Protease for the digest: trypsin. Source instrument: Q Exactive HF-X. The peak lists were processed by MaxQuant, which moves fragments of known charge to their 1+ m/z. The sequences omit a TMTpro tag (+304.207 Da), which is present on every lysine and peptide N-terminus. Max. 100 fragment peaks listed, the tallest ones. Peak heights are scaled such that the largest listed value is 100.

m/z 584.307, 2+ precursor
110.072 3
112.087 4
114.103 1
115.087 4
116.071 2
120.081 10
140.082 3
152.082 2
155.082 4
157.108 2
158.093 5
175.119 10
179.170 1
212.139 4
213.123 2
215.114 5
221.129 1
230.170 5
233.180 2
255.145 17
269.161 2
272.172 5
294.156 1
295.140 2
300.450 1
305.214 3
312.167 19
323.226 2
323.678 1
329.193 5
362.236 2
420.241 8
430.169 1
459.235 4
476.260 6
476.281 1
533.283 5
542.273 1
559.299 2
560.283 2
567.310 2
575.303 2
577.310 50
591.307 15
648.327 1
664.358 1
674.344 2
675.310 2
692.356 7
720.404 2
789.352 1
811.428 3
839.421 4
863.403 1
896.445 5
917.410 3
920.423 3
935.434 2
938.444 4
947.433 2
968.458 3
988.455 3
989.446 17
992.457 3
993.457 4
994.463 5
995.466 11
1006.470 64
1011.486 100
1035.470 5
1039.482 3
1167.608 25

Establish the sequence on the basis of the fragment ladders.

The precursor, m/z 584.307 with charge state 2+, has neutral mass 1166.599 Da.

y ions read from the C-terminal end; the starting point is water plus a proton (19.018):
y1 175.119: +156.101 = R
y2 272.172: +97.053 = P
y3 329.193: +57.021 = G
y4 476.260: +147.067 = F
y5 577.310: +101.050 = T
Whole peptide (MH+) minus the last y ion: 590.30 = a stretch that the mass alone does not identify

b ladder, starting at 1.007 for a proton, read from the N-terminus:
b1 362.236: +361.229 = G with the terminal +304.21
b2 476.281: +114.045 = N
b3 591.307: +115.026 = D
b4 692.356: +101.049 = T
b5 839.421: +147.065 = F
b6 896.445: +57.024 = G
Last b -> MH+ - H2O (whole peptide): 253.15 = tentatively P + R, order unknown

The peptide assignment is GNDTFGPR, for which the calculated mass is 1166.600 Da.

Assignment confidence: 0.99
Fragment assignments: 112.09 immonium R-NH3 | 120.08 immonium F | 157.11 y1-H2O | 158.09 y1-NH3 | 175.12 y1 | 255.15 y2-NH3 | 272.17 y2 | 305.21 intact tag | 312.17 y3-NH3 | 329.19 y3 | 362.24 b1 | 459.24 y4-NH3 | 476.26 y4 | 476.28 b2 | 559.30 y5-H2O | 560.28 y5-NH3 | 575.30 precursor-H2O 2+ | 577.31 y5 | 591.31 b3 | 664.36 a4 | 674.34 b4-H2O | 675.31 y6-NH3 | 692.36 b4 | 789.35 y7-NH3 | 811.43 a5 | 839.42 b5 | 896.45 b6 | 1167.61 precursor